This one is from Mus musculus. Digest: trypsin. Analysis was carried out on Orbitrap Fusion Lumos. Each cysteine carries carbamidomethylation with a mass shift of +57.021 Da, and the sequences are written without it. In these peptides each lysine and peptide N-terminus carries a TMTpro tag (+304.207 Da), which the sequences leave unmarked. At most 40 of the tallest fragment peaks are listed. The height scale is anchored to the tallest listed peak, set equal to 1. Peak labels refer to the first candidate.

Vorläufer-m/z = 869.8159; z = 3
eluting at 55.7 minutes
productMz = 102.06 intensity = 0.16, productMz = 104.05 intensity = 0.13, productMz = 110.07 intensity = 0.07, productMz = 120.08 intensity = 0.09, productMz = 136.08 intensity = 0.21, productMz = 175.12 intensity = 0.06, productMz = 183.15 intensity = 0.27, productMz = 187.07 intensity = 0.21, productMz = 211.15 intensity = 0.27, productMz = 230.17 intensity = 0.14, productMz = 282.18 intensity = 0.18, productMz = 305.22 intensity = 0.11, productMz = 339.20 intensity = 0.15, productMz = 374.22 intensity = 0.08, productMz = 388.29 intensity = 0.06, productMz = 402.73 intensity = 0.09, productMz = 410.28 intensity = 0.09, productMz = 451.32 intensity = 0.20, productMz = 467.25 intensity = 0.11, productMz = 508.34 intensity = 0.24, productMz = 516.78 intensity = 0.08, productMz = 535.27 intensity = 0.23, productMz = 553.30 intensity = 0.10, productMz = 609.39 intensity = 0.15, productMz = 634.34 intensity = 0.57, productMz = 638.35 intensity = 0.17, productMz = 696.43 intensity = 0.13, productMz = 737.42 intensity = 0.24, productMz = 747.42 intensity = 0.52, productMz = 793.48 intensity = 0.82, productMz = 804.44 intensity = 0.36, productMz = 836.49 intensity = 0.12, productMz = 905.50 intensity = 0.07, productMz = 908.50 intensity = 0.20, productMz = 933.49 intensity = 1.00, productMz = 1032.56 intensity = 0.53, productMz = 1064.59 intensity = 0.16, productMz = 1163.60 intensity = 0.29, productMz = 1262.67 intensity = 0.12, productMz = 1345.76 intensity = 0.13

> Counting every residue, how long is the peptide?
Residue count: 20.

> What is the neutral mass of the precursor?
The expression (m/z − 1.00728) × 3 evaluates to 2606.426 Da.

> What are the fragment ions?
y1 +K at 451.32 | y2 +G at 508.34 | y3 +T at 609.39 | y4 +S at 696.43 | y5 +P at 793.48 | y6 +D at 908.50 | y8 +GV at 1064.59 | y11 +PLA at 1345.76 | b2 +DD at 535.27 | b3 +V at 634.34 | b4 +I at 747.42 | b5 +G at 804.44 | b6 +E at 933.49 | b7 +V at 1032.56 | b8 +M at 1163.60 | b9 +V at 1262.67 | internal PL-CO at 183.15 | internal GE at 187.07 | internal PL at 211.15 | internal PLA at 282.18 | internal PLAG at 339.20 | internal PLAGVD at 553.30 | Imm-E at 102.06 | Imm-M at 104.05 | tag ion at 305.22

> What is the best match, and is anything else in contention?
1. DDVIGEVMVPLAGVDPSTGK (confidence 0.99)

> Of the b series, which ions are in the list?
b2, b3, b4, b5, b6, b7, b8 and b9.

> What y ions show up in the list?
y1, y2, y3, y4, y5, y6, y8 and y11.

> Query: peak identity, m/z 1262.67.
Peak at m/z 1262.67, assigned b9: the first 9 residues (DDVIGEVMV), charge 1+.

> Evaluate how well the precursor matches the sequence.
The m/z should be 869.8114 in theory, so the error is +5.2 ppm.